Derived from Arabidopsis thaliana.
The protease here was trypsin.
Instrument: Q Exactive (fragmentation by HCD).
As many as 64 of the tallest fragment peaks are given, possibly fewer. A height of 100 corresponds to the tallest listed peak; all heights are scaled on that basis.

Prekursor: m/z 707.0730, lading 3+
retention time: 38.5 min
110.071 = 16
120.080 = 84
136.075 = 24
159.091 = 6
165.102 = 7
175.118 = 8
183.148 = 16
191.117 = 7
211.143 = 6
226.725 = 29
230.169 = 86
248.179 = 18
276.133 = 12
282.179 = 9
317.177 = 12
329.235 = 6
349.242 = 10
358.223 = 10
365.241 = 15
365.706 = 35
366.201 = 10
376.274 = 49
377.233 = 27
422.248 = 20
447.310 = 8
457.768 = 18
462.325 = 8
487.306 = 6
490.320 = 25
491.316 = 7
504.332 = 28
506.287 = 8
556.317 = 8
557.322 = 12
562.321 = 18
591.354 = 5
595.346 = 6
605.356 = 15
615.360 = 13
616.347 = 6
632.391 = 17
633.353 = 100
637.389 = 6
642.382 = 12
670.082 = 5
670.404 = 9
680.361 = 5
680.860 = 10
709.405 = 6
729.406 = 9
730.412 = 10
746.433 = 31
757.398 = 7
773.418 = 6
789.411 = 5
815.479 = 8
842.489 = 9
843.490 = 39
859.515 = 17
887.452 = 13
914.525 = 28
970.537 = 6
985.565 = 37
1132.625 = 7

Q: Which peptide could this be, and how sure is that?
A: (tmt)-QFGAPLAAFQLNQQK(tmt) - very high

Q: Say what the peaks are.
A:
633.353  b4
230.169  whole tag
120.080  imm(F)
376.274  y1
843.490  b6
985.565  b8
746.433  y4
504.332  y2
914.525  b7
562.321  b3
632.391  y3
859.515  y5
183.148  internal-PL-CO
605.356  a4
276.133  internal-FQ
358.223  b1
730.412  b5
729.406  y4-NH3
282.179  internal-APL
842.489  y5-NH3
1132.625  b9
970.537  y6-NH3
211.143  internal-PL

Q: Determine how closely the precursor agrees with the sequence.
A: Theoretical m/z 707.0737; mass error -0.9 ppm.